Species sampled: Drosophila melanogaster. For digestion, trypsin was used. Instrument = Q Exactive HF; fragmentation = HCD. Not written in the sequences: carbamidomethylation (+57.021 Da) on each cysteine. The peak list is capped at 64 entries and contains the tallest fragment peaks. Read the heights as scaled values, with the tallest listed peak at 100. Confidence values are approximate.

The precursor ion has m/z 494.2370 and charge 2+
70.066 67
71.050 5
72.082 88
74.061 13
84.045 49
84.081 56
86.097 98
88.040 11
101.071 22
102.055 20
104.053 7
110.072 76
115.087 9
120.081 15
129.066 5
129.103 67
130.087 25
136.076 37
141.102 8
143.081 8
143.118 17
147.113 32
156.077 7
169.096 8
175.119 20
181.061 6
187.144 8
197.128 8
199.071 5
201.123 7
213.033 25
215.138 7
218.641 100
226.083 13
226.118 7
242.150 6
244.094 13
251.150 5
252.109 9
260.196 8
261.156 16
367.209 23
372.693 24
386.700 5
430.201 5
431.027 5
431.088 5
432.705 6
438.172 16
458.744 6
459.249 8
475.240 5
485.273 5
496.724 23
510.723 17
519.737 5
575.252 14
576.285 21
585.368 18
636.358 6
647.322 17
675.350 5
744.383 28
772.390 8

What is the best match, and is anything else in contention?
ENPATNWR
ID confidence: 0.99

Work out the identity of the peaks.
175.12 is y1+; 475.24 is y3+; 576.29 is y4+; 647.32 is y5+; 744.38 is y6+; 372.69 is y6++; 244.09 is b2+; 226.08 is b2-H2O+; 102.06 is a1+; 70.07 is immonium P; 74.06 is immonium T; 84.05 is immonium E-H2O

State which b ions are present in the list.
b2.

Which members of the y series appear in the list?
y1, y3, y4, y5 and y6.